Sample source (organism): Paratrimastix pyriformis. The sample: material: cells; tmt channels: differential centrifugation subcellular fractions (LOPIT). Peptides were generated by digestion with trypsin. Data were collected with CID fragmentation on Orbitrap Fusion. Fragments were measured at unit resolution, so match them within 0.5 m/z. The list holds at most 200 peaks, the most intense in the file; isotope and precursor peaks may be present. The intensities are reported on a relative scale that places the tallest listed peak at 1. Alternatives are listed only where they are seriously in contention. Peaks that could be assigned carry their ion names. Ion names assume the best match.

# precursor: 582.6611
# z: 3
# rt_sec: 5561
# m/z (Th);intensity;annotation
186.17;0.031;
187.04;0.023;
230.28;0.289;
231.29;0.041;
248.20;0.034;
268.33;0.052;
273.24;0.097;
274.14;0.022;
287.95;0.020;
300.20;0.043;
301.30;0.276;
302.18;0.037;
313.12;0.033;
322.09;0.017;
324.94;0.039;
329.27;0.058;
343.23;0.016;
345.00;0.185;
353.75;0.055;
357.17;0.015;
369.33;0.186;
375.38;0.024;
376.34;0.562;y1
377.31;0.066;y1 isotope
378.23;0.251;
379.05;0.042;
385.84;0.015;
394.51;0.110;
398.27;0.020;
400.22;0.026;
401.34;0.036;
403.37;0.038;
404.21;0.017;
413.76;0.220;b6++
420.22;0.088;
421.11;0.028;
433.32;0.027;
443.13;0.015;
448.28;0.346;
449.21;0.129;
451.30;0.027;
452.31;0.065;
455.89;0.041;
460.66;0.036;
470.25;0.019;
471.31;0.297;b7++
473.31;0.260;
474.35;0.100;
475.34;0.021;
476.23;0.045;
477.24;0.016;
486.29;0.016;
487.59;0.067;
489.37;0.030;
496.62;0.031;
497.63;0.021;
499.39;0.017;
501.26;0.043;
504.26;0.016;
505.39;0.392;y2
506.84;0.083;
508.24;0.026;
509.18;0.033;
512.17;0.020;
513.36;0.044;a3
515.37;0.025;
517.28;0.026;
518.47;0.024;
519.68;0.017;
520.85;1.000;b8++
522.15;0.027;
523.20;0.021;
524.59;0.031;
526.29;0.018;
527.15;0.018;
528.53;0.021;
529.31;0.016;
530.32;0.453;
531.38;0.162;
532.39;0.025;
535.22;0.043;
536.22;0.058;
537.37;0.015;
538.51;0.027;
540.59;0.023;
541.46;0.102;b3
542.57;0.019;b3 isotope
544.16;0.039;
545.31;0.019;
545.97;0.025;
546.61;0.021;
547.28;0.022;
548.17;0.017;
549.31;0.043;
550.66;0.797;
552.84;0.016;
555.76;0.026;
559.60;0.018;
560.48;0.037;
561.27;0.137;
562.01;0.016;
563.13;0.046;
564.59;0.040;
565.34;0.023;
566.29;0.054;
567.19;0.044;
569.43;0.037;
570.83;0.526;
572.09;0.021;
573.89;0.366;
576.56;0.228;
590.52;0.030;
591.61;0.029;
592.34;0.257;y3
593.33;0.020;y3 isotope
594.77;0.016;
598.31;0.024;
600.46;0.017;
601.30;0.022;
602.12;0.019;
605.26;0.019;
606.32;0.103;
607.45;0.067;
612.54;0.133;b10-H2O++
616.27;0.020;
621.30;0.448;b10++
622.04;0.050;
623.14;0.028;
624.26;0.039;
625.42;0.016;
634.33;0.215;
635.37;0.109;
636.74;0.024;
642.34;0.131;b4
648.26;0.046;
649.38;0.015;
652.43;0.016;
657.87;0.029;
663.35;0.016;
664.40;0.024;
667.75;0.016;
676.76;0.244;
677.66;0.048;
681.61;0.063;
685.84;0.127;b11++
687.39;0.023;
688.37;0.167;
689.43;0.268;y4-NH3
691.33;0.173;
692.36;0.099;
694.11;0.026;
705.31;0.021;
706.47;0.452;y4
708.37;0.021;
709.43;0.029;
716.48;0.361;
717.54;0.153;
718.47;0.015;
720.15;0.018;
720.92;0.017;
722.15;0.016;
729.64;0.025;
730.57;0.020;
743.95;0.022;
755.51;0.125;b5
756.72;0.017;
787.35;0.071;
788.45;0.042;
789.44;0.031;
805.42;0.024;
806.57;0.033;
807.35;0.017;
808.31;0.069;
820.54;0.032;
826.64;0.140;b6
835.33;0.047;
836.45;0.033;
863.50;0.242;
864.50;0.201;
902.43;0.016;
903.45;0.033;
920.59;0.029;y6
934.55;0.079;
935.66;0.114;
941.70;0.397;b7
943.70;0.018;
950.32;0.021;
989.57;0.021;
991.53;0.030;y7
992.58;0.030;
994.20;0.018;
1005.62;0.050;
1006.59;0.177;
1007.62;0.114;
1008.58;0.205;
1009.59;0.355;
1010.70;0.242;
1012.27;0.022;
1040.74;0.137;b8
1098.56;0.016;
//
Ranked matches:
- (+229.16)-DPVTIADVNSEK(+229.16): 99%
Calculated monoisotopic mass: 1744.9613 Da; Bonds covered: 9 of 11; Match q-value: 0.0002